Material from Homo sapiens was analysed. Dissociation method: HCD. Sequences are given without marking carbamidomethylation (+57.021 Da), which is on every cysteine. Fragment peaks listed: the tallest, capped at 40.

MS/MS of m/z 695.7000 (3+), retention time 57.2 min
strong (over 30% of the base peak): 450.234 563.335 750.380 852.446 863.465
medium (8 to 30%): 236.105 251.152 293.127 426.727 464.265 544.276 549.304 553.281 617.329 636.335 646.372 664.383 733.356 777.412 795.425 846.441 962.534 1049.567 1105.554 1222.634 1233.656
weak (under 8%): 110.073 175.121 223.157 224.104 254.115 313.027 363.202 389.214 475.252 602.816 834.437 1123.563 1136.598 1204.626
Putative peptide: HINVVTMGPSSVINSVSTSR
Match confidence: 0.99
Mods: none
Mass error: +4.7 ppm
Explained intensity: 92%
Source protein: Transcription factor AP-4 (TFAP4, Q01664)
Location: 247-266
Order taken from the database: H1-I2, N3-V4, T18-S19
Identified fragments: 863.465 is y8; 750.380 is y7; 852.446 is b8; 450.234 is y4; 563.335 is b5; 636.335 is y6; 795.425 is b7; 664.383 is b6; 549.304 is y5; 646.372 is b6-H2O; 1105.554 is b11-H2O; 464.265 is b4; 962.534 is y9; 426.727 is b8++; 1049.567 is y10; 846.441 is y8-NH3; 777.412 is b7-H2O; 733.356 is y7-NH3; 1222.634 is b12; 553.281 is b11-H2O++; 251.152 is b2; 617.329 is y12++; 1233.656 is y12; 1136.598 is y11; 363.202 is y3; 175.121 is y1; 475.252 is b9++; 1204.626 is b12-H2O; 110.073 is H immonium; 602.816 is b12-H2O++; 1123.563 is b11; 223.157 is a2; 389.214 is b7-H2O++; 834.437 is b8-H2O